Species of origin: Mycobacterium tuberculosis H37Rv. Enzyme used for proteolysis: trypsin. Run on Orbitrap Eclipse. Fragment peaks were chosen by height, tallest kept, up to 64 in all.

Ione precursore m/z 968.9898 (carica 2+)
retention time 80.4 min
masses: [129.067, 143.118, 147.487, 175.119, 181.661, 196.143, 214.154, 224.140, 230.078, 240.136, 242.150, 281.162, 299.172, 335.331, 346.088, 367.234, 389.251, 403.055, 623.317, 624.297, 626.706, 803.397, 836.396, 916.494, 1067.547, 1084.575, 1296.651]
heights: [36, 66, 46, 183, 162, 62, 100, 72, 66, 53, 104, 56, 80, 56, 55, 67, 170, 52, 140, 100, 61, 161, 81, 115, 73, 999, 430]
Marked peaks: 175.119 -> y(1)+; 389.251 -> y(3)+; 803.397 -> y(7)+; 916.494 -> y(8)+; 1084.575 -> y(10)+; 1296.651 -> y(12)+; 242.150 -> b(2)+; 299.172 -> b(3)+; 1067.547 -> y(10)-NH3+; 224.140 -> b(2)-H2O+; 281.162 -> b(3)-H2O+; 623.317 -> b(6)-H2O+; 624.297 -> b(6)-NH3+; 214.154 -> a(2)+; 230.078 -> int ND
Proposed peptide: QLGLNDPDPALNNADTIR
Probability: 90%
Alternatives: nothing close
Molecular formula: C81H133N25O30 | Precursor mass error: +0.0 ppm | Cleavages seen: 8 of 17 | Protein match: Phenolphthiocerol/phthiocerol polyketide synthase subunit D (ppsD, P9WQE3) | Position in protein: 1784-1801